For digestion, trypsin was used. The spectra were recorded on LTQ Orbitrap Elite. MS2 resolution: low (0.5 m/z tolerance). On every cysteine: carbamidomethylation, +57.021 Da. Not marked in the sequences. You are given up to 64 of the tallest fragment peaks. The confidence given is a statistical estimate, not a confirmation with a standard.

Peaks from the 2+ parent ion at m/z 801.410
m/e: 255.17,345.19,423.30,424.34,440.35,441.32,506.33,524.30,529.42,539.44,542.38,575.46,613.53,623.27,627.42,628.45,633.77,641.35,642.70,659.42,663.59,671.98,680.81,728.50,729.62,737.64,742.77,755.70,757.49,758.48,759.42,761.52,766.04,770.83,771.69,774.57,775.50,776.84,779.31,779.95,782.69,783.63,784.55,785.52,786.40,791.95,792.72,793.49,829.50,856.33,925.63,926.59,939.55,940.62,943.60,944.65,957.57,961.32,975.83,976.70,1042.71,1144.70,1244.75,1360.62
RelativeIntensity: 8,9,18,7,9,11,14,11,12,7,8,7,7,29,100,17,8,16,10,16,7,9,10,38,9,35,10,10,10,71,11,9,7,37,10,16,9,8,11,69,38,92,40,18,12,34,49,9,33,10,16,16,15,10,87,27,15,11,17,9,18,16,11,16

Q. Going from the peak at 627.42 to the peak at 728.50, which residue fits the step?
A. It works out to 101.08, which fits threonine (T) (residue mass 101.05).

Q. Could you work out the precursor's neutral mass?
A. Evaluating 2 × (m/z − 1.00728) gives 1600.805 Da.

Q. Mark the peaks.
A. 345.19 [y3], 627.42 [y7], 728.50 [y8], 829.50 [y9], 943.60 [y10], 1042.71 [y11], 1244.75 [y13], 659.42 [b6], 663.59 [y14-H2O^2], 441.32 [b4-H2O], 542.38 [b5-H2O], 641.35 [b6-H2O], 957.57 [b9-H2O], 792.72 [parent-H2O^2], 628.45 [y7 iso1], 729.62 [y8 iso1], 944.65 [y10 iso1]

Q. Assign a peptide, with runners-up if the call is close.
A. EEVTTVNTTPGGAAVR
P(correct): 0.99
Alternative assignments: none found